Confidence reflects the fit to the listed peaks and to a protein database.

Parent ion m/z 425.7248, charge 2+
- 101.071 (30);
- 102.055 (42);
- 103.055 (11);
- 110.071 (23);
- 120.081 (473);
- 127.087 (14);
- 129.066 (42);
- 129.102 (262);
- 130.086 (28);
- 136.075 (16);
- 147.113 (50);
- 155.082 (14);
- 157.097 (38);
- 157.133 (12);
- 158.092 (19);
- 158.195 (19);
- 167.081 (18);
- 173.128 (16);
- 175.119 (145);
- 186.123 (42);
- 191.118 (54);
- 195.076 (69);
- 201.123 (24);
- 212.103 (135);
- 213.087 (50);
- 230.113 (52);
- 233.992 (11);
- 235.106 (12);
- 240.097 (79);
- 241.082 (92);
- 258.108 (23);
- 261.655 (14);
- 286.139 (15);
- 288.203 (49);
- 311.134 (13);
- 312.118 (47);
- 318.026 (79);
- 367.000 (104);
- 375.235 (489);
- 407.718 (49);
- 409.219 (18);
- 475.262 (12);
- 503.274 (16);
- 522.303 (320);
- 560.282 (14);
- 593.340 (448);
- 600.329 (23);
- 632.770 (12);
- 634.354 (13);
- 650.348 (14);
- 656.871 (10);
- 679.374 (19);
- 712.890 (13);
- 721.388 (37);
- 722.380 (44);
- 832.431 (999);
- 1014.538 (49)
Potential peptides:
1. QEAFSIR (confidence 99%)
Modifications: none | Chemical formula: C37H59N11O12 | Precursor neutral mass: 849.435 Da | Order taken from the database: none
Peak assignments: 101.071 a1, 102.055 Imm-E, 120.081 Imm-F, 158.092 y1-17, 173.128 SI-28 internal, 175.119 y1, 201.123 SI internal, 230.113 a2, 235.106 FS internal, 240.097 b2-18, 241.082 b2-17, 258.108 b2, 261.655 y4^2, 288.203 y2, 311.134 b3-18, 312.118 b3-17, 375.235 y3, 522.303 y4, 593.340 y5, 722.380 y6

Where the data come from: organism=Homo sapiens. Sample details: strain: HEK293; material: nuclear extract; extract: biotinylated RNA oligonucleotide pull-down. The digestion used trypsin. MS used: Q Exactive. Fragments with a clear isotope pattern were recalculated as singly charged ions.